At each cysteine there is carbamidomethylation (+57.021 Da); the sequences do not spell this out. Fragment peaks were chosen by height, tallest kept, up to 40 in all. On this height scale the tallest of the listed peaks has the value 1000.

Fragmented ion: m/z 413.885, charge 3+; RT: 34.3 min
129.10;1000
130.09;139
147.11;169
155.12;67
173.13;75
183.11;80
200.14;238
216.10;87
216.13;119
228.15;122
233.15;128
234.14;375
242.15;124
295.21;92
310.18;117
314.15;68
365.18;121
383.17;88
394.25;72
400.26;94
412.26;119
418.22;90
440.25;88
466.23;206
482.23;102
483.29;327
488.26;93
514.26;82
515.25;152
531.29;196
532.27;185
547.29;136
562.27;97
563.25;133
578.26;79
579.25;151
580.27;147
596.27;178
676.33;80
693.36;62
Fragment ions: 147.11 (y1 +K) | 234.14 (y2 +S) | 365.18 (y3 +M) | 466.23 (y4 +T) | 580.27 (y5 +N) | 693.36 (y6 +I) | 200.14 (b2 +AK) | 400.26 (b4 +LS) | 547.29 (b5 +M(+15.99)) | 129.10 (y1-H2O) | 130.09 (y1-NH3) | 216.13 (y2-H2O) | 562.27 (y5-H2O) | 563.25 (y5-NH3) | 676.33 (y6-NH3) | 183.11 (b2-NH3) | 295.21 (b3-H2O) | 483.29 (b5-CH4SO)
Call: AKLSM(+15.99)INTMSK - secure, 99%
Elemental formula: C51H94N14O17S2
Share of listed intensity explained: 59%
Source protein: Endophilin-A1 (SH3GL2, Q99962)
Residues the ladder does not order: A1-K2, L3-S4

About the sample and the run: The sample was prepared from Homo sapiens. Digestion protease: trypsin. The technique used to fragment the peptides was HCD.